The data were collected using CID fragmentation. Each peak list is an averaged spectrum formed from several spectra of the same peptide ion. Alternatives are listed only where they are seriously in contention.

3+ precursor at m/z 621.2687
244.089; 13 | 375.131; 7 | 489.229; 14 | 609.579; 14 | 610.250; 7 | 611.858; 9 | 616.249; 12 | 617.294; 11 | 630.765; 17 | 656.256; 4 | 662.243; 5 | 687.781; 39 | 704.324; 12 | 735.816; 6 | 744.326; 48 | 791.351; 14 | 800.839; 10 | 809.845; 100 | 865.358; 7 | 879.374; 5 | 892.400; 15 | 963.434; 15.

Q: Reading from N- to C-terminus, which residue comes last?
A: Arginine (R)

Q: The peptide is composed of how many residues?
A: Its length is 16 residues.

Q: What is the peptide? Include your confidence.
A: DQMLNC[Carbamidomethyl]HATSSQNAER
Reliability: 99%

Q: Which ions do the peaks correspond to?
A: b2 (244.089), b3 (375.131), y4 (489.229), y5 (617.294), y11^2 (630.765), y12^2 (687.781), y6 (704.324), y13-17^2 (735.816), y13^2 (744.326), y7 (791.351), y14-18^2 (800.839), y14^2 (809.845), y15-17^2 (865.358), y8 (892.400), y9 (963.434)

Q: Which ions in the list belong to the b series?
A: b2 and b3.